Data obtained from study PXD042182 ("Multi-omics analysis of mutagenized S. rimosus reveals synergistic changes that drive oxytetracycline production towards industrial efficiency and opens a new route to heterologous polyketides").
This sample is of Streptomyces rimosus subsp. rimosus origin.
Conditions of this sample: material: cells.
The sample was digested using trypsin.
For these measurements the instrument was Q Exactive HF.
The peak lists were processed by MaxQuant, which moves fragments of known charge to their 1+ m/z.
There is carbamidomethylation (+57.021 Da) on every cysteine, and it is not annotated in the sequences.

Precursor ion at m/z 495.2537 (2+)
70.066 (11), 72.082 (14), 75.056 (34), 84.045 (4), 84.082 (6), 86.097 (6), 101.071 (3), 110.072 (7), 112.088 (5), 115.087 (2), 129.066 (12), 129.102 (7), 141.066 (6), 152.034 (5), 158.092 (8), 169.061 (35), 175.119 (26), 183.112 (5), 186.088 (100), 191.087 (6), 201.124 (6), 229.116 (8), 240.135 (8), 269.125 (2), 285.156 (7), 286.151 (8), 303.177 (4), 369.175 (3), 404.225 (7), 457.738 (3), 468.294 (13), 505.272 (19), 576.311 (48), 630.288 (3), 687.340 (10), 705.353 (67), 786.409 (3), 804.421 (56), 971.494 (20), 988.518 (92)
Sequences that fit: {"GQVEATTQR": 0.99}
Mass error: -0.9 ppm
Explained intensity: 62%
Bonds covered: 7 of 8
From protein: Polyketide cyclase / dehydrase and lipid transport (SRIMR7_07185, A0ABY3YVW3)
Protein positions: 2-10
Taxon: Streptomyces rimosus
Neutral mass: 988.493 Da
Residues the ladder does not order: G1-Q2
What each peak is: 72.082: imm V, 84.045: imm E-H2O, 101.071: imm Q, 112.088: imm R-NH3, 158.092: a2, 169.061: b2-NH3, 175.119: y1, 186.088: b2, 201.124: int(VE-CO), 229.116: int(VE), 285.156: b3, 286.151: y2-NH3, 303.177: y2, 404.225: y3, 457.738: y8-H2O++, 505.272: y4, 576.311: y5, 705.353: y6, 786.409: y7-H2O, 804.421: y7